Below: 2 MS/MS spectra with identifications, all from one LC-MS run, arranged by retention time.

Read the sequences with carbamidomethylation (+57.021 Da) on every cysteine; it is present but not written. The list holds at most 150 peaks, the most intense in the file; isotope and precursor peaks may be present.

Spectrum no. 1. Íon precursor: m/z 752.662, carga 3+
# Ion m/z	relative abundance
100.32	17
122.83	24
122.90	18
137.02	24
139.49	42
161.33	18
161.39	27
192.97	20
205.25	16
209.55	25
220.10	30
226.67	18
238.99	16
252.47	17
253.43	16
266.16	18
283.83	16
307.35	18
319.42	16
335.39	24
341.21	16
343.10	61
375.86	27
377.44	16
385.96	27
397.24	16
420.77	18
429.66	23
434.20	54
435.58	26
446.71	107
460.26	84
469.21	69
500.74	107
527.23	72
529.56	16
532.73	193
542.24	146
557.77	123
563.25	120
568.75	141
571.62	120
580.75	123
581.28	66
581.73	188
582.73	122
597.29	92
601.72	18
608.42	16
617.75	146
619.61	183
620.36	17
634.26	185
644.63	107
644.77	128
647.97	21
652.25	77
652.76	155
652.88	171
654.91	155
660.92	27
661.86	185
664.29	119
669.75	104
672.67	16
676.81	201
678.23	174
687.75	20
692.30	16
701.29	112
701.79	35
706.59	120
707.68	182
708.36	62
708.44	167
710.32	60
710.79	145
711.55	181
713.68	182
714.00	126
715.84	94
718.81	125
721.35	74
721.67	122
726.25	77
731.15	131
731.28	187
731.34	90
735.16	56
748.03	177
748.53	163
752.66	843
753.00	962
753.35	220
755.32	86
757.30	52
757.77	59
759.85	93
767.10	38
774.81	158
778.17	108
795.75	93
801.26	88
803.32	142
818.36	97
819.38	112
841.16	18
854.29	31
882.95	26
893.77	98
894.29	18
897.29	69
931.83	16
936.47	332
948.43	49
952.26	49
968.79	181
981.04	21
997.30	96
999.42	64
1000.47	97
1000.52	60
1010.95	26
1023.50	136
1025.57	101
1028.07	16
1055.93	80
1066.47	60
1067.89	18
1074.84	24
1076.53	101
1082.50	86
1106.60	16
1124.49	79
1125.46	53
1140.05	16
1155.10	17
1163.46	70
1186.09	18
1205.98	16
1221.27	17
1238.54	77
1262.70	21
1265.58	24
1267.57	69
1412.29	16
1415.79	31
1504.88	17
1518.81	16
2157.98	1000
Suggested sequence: KHEADELS(ph)GDASVEDDAFIK - 0.85
Formula: C92H143N24O40P
Calculated mass: 2254.9631 Da
Intensity explained: 26%
From protein: SAFB-like transcription modulator (SLTM, Q9NWH9)
Precursor neutral mass: 2254.964 Da
Stretches of unproven order: K1-H2, E3-D5, L7-D10, V13-E14, D15-K20
Fragment matches:
b2	266.16
b8-98^2	446.71
b10-98^2	532.73
b5	581.28
b10^2	581.73
b12-17^2	652.25
b6-18	692.30
b13-18^2	701.29
b13-18^2 iso1	701.79
y6	708.36
b6	710.32
prec^3	752.66
prec^3 iso1	753.00
b14^2	774.81
y7-18	819.38
y8	936.47
y9	1023.50
y19-17^2	1055.93
y10-18	1076.53

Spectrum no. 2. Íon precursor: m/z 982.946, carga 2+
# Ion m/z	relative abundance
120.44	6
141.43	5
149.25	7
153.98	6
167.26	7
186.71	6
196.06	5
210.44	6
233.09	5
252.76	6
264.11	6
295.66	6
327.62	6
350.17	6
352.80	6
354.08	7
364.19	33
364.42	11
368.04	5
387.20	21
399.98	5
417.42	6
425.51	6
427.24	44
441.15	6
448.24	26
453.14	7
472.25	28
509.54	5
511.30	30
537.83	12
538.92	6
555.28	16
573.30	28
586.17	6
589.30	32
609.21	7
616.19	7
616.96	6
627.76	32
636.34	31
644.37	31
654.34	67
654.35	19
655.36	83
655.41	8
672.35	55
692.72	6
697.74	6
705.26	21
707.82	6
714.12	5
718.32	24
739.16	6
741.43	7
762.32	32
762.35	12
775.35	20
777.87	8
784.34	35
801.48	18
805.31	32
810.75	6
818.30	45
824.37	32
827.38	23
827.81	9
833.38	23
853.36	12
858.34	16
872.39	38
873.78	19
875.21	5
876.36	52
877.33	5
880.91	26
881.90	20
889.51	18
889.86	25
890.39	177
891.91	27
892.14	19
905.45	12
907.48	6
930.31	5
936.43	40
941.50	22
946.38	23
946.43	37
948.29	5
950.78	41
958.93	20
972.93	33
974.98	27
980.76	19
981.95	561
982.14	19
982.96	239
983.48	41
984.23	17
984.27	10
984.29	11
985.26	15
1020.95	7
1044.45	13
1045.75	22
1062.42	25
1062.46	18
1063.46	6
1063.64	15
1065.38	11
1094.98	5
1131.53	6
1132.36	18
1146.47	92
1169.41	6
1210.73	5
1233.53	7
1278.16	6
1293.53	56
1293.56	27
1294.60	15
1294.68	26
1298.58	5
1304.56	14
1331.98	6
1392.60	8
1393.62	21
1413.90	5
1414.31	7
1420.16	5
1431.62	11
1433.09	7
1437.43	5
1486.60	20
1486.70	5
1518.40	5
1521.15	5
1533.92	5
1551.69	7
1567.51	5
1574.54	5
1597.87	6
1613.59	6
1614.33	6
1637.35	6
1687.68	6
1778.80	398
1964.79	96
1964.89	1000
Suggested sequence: SVPTSTVFY(ph)PSDGVATEK - 0.90
Formula: C84H130N19O33P
Calculated mass: 1963.8816 Da
Intensity explained: 36%
From protein: Transketolase (TKT, P29401)
Precursor neutral mass: 1963.877 Da
Stretches of unproven order: S1-V2, P3-S5, P10-V14, A15-K18
Fragment matches:
y4	448.24
b5	472.25
b6-18	555.28
b7-18	654.35
b7	672.35
y16-18^2	880.91
b9-18	1044.45
b9	1062.46
b9 iso1	1063.46
y10	1146.47
y11	1293.53
y12	1392.60
y16	1778.80
prec	1964.89

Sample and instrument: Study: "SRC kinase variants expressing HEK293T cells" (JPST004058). The analysed material came from Homo sapiens. Experimental condition: strain: HEK293T; material: cell lysate; extract: TiO2 phosphopeptide enrichment. The protease here was trypsin.